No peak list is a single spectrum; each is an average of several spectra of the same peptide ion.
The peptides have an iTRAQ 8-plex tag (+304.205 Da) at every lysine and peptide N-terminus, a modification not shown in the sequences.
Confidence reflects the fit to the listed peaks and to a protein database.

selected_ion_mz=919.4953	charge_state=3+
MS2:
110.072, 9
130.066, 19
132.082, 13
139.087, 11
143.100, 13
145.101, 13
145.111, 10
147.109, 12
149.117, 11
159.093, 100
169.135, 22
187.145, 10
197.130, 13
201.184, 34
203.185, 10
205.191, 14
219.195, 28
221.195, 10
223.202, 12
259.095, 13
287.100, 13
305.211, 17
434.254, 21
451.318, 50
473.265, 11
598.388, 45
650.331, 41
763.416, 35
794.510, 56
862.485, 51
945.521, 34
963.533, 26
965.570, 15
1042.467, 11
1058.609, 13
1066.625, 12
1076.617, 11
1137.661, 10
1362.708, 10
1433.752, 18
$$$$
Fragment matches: {"y1+": 451.32, "y2+": 598.39, "y4+": 794.51, "y6+": 965.57, "y7+": 1066.63, "y8+": 1137.66, "b1+": 434.25, "b3+": 650.33, "b4+": 763.42, "b5+": 862.49, "b6+": 963.53, "b7+": 1076.62, "b10+": 1362.71, "b11+": 1433.75, "b6-H2O+": 945.52, "b7-H2O+": 1058.61, "internal-PV-CO": 169.14, "internal-PV": 197.13, "internal-GND": 287.10, "imm(W)": 159.09, "intact tag": 305.21}
First choice: ETDLVTIGNDAWATGNPVFK
Match probability: 99%
PTMs: only the fixed ones
Monoisotopic mass: 2755.4642 Da
Share of listed intensity explained: 70%
Bonds covered: 14 of 19
Protein: D-alanyl-D-alanine carboxypeptidase DacA (dacA, P0AEB2)
Protein positions: 94-113
Order not fixed by the main ion series: T2-D3, G8-D10, G15-N16, P17-V18

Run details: Sample origin: Escherichia coli. Fragmentation was carried out by HCD.